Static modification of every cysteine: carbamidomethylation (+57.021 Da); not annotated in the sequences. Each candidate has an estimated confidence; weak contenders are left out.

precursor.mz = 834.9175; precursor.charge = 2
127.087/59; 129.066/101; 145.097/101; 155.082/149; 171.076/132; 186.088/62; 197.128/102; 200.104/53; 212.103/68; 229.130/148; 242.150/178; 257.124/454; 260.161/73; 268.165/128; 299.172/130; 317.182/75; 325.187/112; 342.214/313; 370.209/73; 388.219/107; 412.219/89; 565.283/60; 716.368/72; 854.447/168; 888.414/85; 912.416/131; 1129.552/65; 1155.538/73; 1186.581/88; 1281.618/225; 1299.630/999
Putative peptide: GAAGLP(+15.99)GP(+15.99)KGDRGDAGP(+15.99)K (75%)
Precursor neutral mass: 1667.820 Da
Fragment ions: 129.066 b2, 171.076 int P(+15.99)G, 200.104 b3, 229.130 a4, 242.150 y2-H2O, 257.124 b4, 260.161 y2, 299.172 y3-H2O, 317.182 y3, 342.214 a5, 370.209 b5, 388.219 y4, 412.219 int P(+15.99)GP(+15.99)K, 565.283 y11++, 716.368 y7, 888.414 y9, 1129.552 y11, 1186.581 y12, 1281.618 b14, 1299.630 y13

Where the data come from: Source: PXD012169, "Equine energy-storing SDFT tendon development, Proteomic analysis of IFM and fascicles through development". Biological source: Equus caballus. Sample details: material: superficial digital flexor tendon fascicles; time: foetus (6-9 months gestation). The protein sample was treated with trypsin for digestion. Mass spectrometer used: Q Exactive.